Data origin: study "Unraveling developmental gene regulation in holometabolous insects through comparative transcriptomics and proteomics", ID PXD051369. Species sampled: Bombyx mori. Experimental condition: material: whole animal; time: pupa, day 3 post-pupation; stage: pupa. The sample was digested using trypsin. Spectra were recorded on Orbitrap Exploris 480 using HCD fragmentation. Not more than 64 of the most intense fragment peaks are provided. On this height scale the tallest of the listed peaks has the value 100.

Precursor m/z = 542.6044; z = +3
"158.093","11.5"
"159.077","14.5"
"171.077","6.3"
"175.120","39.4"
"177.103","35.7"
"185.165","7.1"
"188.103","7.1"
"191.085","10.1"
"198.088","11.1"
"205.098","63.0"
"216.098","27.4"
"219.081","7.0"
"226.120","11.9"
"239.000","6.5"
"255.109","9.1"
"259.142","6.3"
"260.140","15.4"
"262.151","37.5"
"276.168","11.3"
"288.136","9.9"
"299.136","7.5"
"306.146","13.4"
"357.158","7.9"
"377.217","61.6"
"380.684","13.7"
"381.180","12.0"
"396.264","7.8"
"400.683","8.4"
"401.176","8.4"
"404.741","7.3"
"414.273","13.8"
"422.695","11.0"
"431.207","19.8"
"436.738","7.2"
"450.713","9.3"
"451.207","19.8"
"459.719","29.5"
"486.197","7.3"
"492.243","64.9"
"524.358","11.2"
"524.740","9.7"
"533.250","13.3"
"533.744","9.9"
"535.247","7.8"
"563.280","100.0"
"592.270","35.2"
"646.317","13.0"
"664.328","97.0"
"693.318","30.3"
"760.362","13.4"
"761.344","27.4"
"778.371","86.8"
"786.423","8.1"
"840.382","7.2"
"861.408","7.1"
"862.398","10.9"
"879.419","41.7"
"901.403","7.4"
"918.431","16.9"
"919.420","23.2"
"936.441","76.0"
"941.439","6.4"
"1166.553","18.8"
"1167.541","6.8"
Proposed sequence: MSIKPQTFTGGTDSR [99%]
Chemical formula: C68H112N20O24S | Calculated mass: 1624.7879 Da | Precursor error: +2.1 ppm | Explained intensity: 16% | Backbone bonds with an ion: 9 of 14 | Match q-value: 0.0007 | Precursor neutral mass: 1624.791 Da | Order not shown by the fragments: M1-S2, I3-K4, P5-Q6, G11-D13
Assigned peaks: 175.120 y1 | 262.151 y2 | 535.247 y5 | 592.270 y6 | 693.318 y7 | 840.382 y8 | 941.439 y9 | 1166.553 y11 | 219.081 b2 | 786.423 b7 | 158.093 y1-NH3 | 191.085 a2